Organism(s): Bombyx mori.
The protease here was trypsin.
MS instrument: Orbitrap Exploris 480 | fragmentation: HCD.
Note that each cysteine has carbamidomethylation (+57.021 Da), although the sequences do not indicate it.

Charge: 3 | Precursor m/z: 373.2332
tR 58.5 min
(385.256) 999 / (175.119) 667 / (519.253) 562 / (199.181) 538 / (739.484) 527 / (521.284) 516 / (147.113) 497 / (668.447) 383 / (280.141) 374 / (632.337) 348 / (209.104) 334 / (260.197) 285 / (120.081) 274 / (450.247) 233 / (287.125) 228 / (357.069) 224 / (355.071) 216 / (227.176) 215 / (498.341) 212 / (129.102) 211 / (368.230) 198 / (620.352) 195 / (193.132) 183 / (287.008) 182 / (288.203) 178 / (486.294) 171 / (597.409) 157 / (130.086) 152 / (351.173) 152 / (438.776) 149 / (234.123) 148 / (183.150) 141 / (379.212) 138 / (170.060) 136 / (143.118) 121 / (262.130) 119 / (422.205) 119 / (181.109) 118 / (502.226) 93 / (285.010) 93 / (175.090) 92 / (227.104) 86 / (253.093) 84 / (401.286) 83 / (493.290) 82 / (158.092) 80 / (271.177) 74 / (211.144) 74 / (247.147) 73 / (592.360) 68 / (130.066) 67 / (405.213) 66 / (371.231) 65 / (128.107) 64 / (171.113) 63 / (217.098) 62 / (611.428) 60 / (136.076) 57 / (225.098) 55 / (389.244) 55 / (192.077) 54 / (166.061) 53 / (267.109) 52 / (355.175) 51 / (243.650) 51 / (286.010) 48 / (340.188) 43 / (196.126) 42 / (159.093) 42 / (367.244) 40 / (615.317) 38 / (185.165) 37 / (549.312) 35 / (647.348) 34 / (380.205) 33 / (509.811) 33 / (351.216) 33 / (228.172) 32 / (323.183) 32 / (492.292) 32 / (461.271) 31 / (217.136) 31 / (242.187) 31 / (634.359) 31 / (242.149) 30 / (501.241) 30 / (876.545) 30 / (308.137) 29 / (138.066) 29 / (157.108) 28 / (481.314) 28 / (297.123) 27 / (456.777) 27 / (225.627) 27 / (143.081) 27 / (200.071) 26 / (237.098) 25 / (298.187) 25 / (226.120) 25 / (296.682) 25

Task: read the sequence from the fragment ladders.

Precursor: m/z 373.2332; charge: 3+; neutral mass: 1116.678 Da.

y ladder as read from the C-terminus, with water plus a proton (19.018) as the base:
y1 175.119: +156.101 = R
y2 288.203: +113.084 = L/I
y3 385.256: +97.053 = P
y4 498.341: +113.085 = L/I
y5 597.409: +99.068 = V
y6 668.447: +71.038 = A
y7 739.484: +71.037 = A
y8 876.545: +137.061 = H
MH+ minus the last y ion: 241.14 = perhaps L/I + Q (order unknown)

Series: b; read from: N-terminus; start: a proton (1.007):
b2 171.113: +170.106 = perhaps A + V, or G + L/I (order unknown)
b3 242.149: +71.036 = A
b4 379.212: +137.063 = H
b5 450.247: +71.035 = A
b6 521.284: +71.037 = A
b7 620.352: +99.068 = V

Result: {170.106}AHAAVLPLR, incomplete where a mass is shown. Leu and Ile weigh the same, so both are written L.

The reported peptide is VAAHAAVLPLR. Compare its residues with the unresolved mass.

170.106: VA, 170.106 by calculation
Total: 1116.677 Da calculated, 1116.678 Da from the precursor.

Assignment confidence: confident, 99%
Fragment matches:
385.256 → y3
175.119 → y1
739.484 → y7
521.284 → b6
668.447 → y6
280.141 → int(AAH)
450.247 → b5
498.341 → y4
368.230 → y3-NH3
620.352 → b7
193.132 → y3^2+
288.203 → y2
597.409 → y5
438.776 → y8^2+
379.212 → b4
143.118 → a2
493.290 → a6
158.092 → y1-NH3
271.177 → y2-NH3
592.360 → a7
171.113 → b2
367.244 → y3-H2O
509.811 → y10^2+
351.216 → a4
242.149 → b3
876.545 → y8
157.108 → y1-H2O
481.314 → y4-NH3
225.627 → b5^2+